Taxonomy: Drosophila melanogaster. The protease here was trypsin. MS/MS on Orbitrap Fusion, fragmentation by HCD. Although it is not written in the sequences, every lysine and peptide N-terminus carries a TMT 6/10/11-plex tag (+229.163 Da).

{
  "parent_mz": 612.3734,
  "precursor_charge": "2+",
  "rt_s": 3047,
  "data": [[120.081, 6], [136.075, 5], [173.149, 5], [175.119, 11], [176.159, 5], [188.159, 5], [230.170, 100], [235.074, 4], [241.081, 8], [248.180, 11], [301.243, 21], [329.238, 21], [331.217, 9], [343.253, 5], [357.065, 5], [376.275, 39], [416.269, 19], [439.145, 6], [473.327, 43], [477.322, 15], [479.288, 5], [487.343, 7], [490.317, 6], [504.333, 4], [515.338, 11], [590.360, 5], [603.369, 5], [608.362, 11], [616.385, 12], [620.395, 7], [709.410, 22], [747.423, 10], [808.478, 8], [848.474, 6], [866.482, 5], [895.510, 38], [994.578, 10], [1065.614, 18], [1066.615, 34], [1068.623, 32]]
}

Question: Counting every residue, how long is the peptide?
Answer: 7 amino acid residues.

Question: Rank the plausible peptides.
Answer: VSVTMTK
Posterior probability: 99%

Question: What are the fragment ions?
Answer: 230.170 is cleaved tag, 301.243 is a1, 329.238 is b1, 376.275 is y1, 416.269 is b2, 477.322 is y2, 487.343 is a3, 515.338 is b3, 603.369 is p-H2O^2, 608.362 is y3, 616.385 is b4, 709.410 is y4, 747.423 is b5, 808.478 is y5, 848.474 is b6, 895.510 is y6

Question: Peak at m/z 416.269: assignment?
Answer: That's b2 at m/z 416.269, in other words the first 2 residues (VS), charge 1+.

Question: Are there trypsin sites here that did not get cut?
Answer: Zero missed sites.

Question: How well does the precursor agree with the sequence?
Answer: Error in ppm: -3.1 (calculated m/z 612.3753).

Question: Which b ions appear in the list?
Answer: b1, b2, b3, b4, b5 and b6.